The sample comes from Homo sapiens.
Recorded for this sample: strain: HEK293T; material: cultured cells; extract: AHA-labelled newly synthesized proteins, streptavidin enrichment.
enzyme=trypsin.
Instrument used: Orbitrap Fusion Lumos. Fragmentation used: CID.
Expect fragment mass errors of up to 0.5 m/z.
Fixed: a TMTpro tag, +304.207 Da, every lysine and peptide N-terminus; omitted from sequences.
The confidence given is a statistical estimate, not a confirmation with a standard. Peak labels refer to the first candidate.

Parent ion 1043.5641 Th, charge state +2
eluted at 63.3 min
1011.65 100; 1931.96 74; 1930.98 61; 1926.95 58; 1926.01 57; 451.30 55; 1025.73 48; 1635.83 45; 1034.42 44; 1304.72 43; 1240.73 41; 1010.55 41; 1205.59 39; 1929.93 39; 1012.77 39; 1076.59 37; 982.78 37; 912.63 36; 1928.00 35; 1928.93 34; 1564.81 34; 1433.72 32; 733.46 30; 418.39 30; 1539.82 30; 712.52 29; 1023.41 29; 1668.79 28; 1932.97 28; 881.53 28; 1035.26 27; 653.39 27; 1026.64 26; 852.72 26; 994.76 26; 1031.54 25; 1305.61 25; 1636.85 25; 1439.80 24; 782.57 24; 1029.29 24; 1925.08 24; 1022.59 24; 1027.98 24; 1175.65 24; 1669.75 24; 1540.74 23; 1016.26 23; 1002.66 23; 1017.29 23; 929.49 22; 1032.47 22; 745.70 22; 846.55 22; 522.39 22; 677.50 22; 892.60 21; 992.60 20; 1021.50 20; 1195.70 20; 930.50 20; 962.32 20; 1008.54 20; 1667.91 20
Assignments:
418.39  b1
451.30  y1
522.39  y2
653.39  y3
677.50  y9^2
733.46  b4
782.57  y4
846.55  b5
881.53  y5
929.49  b6-H2O
992.60  y6-H2O
1010.55  y6
1034.42  precursor-H2O^2
1076.59  b7
1205.59  b8
1240.73  y8
1304.72  b9
1305.61  b9 M+1
1433.72  b10
1539.82  y11
1540.74  y11 M+1
1564.81  b11
1635.83  b12
1636.85  b12 M+1
1668.79  y12
1669.75  y12 M+1
Likeliest peptide: LEGELTEEVEMAK
How sure: 0.99
Alternative assignments: none
Modifications: only the fixed ones; Elemental formula: C78[13C]14H154N16[15N]4O31S; Matched intensity: 40%; Bonds covered: 10 of 12; Measured neutral mass: 2085.114 Da; Order not fixed by the main ion series: G3-E4, T6-E7